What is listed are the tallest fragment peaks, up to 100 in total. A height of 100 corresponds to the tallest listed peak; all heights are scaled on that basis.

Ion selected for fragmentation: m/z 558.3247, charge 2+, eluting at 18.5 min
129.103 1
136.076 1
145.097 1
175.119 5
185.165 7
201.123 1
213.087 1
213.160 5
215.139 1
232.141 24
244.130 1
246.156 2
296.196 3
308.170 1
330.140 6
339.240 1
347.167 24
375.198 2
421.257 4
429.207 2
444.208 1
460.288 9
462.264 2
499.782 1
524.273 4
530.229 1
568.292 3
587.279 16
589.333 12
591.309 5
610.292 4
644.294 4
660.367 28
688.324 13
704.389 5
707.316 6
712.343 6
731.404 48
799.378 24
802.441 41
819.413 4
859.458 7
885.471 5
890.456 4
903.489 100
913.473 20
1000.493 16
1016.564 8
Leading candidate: VLTAAAEITAR, 0.99
Theoretical neutral mass: 1114.6346 Da; Explained intensity: 56%; Bonds covered: 9 of 10; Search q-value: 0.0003; Protein match: Phosphate acetyltransferase (PPAR00522_LOCUS16379, A0A7S0VCB8)
Assigned peaks: 175.119 y1; 246.156 y2; 460.288 y4; 589.333 y5; 660.367 y6; 731.404 y7; 802.441 y8; 903.489 y9; 1016.564 y10; 213.160 b2; 885.471 y9-H2O; 499.782 y10-H2O++; 296.196 b3-H2O; 185.165 a2; 215.139 internal-LT; 244.130 internal-TAA

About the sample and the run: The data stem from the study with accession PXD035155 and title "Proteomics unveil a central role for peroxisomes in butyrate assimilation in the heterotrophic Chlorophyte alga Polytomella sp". Sample from Polytomella sp. SAG 198.80. Conditions of this sample: strain: SAG 198.80; material: cells; medium: HBP medium with butyrate (1 gC/L); time: exponential growth phase. Peptides were generated by digestion with trypsin. Data were collected on Q Exactive HF.